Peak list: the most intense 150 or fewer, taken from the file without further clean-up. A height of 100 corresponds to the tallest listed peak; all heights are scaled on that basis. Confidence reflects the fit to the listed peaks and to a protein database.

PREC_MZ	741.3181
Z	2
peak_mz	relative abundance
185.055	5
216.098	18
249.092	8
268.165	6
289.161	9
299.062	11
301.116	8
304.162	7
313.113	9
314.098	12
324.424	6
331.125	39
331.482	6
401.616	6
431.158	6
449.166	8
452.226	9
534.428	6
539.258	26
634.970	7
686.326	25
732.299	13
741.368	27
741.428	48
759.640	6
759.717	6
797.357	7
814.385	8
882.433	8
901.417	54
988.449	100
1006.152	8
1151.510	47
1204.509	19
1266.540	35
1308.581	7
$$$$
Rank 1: TNDYSSQFSYNR, 99%
Molecular formula: C63H88N18O24
Monoisotopic mass: 1480.6219 Da
Cleavages seen: 9 of 11
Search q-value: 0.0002
Source protein: Protein AIR1 (AIR1, P40507)
Order taken from the database: T1-N2, N11-R12
Fragment assignments: 216.10 b2, 289.16 y2, 313.11 b3-H2O, 314.10 b3-NH3, 331.13 b3, 452.23 y3, 539.26 y4, 686.33 y5, 797.36 y6-NH3, 814.39 y6, 901.42 y7, 988.45 y8, 1151.51 y9, 1266.54 y10

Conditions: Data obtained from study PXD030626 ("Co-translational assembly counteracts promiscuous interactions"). The sample analysed here came from Saccharomyces cerevisiae. Experimental condition: material: affinity pull-down eluate. The protease used was trypsin. Data acquired on Orbitrap Fusion Lumos. The peak lists were processed by MaxQuant, which moves fragments of known charge to their 1+ m/z.